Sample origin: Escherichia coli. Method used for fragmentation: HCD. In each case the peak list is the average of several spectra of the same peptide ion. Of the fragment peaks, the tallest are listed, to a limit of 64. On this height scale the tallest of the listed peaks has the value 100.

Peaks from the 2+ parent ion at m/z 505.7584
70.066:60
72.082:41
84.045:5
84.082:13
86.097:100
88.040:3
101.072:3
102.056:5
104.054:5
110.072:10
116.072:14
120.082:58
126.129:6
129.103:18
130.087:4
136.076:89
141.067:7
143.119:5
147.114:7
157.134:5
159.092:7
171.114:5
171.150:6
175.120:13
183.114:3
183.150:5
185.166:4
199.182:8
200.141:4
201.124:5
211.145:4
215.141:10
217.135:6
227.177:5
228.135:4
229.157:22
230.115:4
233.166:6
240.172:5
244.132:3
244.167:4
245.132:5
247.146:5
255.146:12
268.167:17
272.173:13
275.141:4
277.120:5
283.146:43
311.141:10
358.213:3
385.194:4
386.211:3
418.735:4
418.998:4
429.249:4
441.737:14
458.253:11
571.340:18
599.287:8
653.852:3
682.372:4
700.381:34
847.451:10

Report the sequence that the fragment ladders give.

Neutral precursor mass: 1009.502 Da, from m/z 505.7584 at charge 2+.

y ladder, starting at 19.018 for water plus a proton, read from the C-terminus:
y1 175.120: +156.102 = R
y2 272.173: +97.053 = P
y3 458.253: +186.080 = W
y4 571.340: +113.087 = L/I
y5 700.381: +129.041 = E
y6 847.451: +147.070 = F
From the last y ion up to MH+: 163.06 = Y

YFELWPR is the matched peptide, and its calculated mass is 1009.502 Da. Caveat: nothing in these steps tells L from I.

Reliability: secure, 99%
Peak assignments: L/I immonium 86.097 | Y immonium 136.076 | P immonium 70.066 | F immonium 120.082 | a2 283.146 | y5 700.381 | y4 571.340 | y1 175.120 | y2 272.173 | y2-NH3 255.146 | y3 458.253 | y6 847.451 | b2 311.141 | W immonium 159.092 | E-H2O immonium 84.045 | E immonium 102.056 | internal FE 277.120 | y5-H2O 682.372